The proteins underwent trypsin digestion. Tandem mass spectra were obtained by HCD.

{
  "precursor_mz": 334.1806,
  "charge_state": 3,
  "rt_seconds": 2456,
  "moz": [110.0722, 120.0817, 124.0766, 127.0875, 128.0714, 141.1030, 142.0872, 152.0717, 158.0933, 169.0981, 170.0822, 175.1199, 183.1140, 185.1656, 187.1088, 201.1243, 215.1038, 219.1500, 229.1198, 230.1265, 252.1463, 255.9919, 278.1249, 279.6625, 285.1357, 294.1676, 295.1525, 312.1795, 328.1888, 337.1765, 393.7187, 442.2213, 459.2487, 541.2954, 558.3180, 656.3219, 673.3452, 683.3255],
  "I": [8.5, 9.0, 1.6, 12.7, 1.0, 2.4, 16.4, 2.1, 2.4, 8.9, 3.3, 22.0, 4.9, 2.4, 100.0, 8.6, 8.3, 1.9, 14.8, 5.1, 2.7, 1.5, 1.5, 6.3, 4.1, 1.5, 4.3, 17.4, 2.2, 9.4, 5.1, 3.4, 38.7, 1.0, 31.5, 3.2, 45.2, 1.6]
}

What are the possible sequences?
DVIN(deam)VFHR
Probability: 99%

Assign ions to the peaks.
110.07  immonium H
120.08  immonium F
158.09  y1-NH3+
175.12  y1+
187.11  a2+
201.12  internal-IN(deam)-CO
215.10  b2+
229.12  internal-IN(deam)
230.13  y3++
279.66  y4++
285.14  internal-FH
294.17  y2-H2O+
295.15  y2-NH3+
312.18  y2+
328.19  b3+
337.18  y5++
393.72  y6++
442.22  y3-NH3+
459.25  y3+
541.30  y4-NH3+
558.32  y4+
656.32  y5-NH3+
673.35  y5+

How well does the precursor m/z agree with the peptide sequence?
Using the theoretical m/z of 334.1785, one obtains an error of +6.2 ppm.

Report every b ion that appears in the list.
b2 and b3.

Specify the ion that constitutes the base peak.
Assignment for m/z 187.1088: a2+, i.e. the first 2 residues (DV), charge 1+, minus CO.